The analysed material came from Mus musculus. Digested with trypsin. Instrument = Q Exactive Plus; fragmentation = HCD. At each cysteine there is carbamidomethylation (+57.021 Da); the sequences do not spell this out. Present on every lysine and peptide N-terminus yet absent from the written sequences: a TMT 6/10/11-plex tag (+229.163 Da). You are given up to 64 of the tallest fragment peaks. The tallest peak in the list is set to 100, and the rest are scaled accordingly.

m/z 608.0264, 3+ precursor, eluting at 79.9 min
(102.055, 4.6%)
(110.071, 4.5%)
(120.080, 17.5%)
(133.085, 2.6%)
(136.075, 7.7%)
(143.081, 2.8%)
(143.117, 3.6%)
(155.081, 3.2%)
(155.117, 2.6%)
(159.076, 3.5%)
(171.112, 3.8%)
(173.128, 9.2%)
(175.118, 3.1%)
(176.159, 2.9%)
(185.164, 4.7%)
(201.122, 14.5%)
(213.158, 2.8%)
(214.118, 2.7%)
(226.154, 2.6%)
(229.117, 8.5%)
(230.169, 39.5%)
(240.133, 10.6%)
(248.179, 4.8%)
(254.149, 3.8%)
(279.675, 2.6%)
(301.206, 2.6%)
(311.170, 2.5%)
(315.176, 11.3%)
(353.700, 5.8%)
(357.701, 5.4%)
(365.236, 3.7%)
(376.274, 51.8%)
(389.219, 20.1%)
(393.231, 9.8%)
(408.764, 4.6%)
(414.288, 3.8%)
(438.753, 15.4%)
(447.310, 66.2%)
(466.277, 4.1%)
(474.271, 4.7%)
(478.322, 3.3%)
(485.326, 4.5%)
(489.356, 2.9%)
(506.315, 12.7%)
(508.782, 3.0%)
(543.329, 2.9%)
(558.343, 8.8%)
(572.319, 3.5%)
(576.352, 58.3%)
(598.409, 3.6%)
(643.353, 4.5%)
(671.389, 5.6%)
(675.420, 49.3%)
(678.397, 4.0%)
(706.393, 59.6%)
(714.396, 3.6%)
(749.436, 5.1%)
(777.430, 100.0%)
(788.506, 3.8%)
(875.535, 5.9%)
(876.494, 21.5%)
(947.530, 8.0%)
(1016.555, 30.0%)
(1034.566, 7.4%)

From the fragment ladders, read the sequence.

Given a precursor m/z of 608.0264 and a charge of 3+, the neutral mass equals 1821.057 Da.

y series (read from the C-terminus; start 19.018, water plus a proton):
y1 376.274: +357.256 = K(+229.16)
y2 447.310: +71.036 = A
y3 576.352: +129.042 = E
y4 675.420: +99.068 = V
y5 788.506: +113.086 = L/I
y6 875.535: +87.029 = S
MH+ minus the last y ion: 946.53 = a gap (residues unknown)

Reading from the N-terminal end, the b series starts at a proton (1.007):
b1 393.231: +392.224 = Y with the terminal +229.16
b2 506.315: +113.084 = L/I
b4 706.393: +200.078 = a mass that would fit A + E
b5 777.430: +71.037 = A
b6 876.494: +99.064 = V
b7 947.530: +71.036 = A
b8 1034.566: +87.036 = S

Reading, N- to C-terminus: YL[200.078]AVASLVEAK (unresolved stretches are given as masses). Read L as L or I.

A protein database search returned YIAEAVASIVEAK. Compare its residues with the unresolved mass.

200.078: AE, 200.080 by calculation
Whole peptide: calculated 1821.065 Da, measured 1821.057.

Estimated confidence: 99%
Ions assigned: {"777.430": "b5", "447.310": "y2", "706.393": "b4", "576.352": "y3", "376.274": "y1", "675.420": "y4", "230.169": "cleaved tag", "1016.555": "b8-H2O", "876.494": "b6", "201.122": "int(SI)", "506.315": "b2", "393.231": "b1", "173.128": "int(SI-CO)", "558.343": "y3-H2O", "229.117": "int(VE)", "947.530": "b7", "136.075": "Imm-Y", "1034.566": "b8", "875.535": "y6", "749.436": "a5", "185.164": "int(IV-CO)", "102.055": "Imm-E", "678.397": "a4", "171.112": "int(AV)", "788.506": "y5", "365.236": "a1", "143.117": "int(AV-CO)", "159.076": "int(AS)", "478.322": "a2", "213.158": "int(IV)", "279.675": "y3-H2O++"}